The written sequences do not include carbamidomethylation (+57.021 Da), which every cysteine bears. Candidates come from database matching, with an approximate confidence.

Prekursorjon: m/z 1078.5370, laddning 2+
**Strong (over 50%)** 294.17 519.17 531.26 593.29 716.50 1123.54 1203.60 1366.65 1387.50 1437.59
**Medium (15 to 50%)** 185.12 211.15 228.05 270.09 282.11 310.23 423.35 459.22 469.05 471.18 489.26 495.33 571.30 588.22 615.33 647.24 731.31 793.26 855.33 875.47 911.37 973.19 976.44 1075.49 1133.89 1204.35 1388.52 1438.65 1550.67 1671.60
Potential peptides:
- TSTSGTAIAYGAVMENLINSR | 0.90
Modifications: none
Formula: C90H150N26O33S
Error: +0.7 ppm
Bonds covered: 8 of 20
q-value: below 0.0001
Organism: Trichodesmium erythraeum
Observed mass: 2155.059 Da
Order taken from the database: T1-A7, G11-A12, M14-E15, N16-L17, I18-R21
Fragment ions: y4 (489.26); b7-18 (588.22); y6 (716.50); y8 (976.44); y9 (1075.49); y11 (1203.60); y12 (1366.65); y13 (1437.59); y13+i (1438.65); y14 (1550.67)

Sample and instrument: The analysed material came from Trichodesmium erythraeum IMS101. The sample: strain: IMS101. Protein cleavage by trypsin. Run on Orbitrap Fusion. Fragment tolerance: 0.5 m/z.